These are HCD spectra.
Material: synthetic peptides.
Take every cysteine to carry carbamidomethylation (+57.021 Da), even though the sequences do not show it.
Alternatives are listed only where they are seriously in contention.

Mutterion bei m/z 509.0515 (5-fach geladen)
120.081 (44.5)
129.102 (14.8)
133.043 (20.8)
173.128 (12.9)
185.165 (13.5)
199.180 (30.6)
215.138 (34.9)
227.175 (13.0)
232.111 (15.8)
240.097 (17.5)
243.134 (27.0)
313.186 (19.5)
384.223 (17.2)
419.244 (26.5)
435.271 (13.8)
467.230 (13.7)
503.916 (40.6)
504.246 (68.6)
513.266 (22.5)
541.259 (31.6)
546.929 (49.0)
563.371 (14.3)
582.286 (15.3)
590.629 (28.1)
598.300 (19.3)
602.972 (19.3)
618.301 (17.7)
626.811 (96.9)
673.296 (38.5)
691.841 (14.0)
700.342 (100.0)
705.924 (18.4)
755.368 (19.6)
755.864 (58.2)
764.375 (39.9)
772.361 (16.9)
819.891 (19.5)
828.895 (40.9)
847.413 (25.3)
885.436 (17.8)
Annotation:
435.271,y_3 +FIR
563.371,y_4 +K
419.244,y_6++ +HH
598.300,y_9++ +NED
626.811,y_10++ +G
700.342,y_11++ +F
467.230,y_11+++
764.375,y_12++ +Q
828.895,y_13++ +E
590.629,y_14+++ +L
313.186,b_3 +LAQ
384.223,b_4 +A
513.266,b_5 +E
673.296,b_6 +C
772.361,b_7 +V
618.301,y_10-NH3++
755.368,y_12-H2O++
755.864,y_12-NH3++
819.891,y_13-H2O++
215.138,LE-CO internal
243.134,LE internal
120.081,imm. F
133.043,imm. C(cam)
Leading candidate: LAQAECVLEQFGNEDHHKFIR, probability 0.99
Theoretical neutral mass: 2540.2230 Da; Bonds covered: 13 of 20; Neutral mass: 2540.221 Da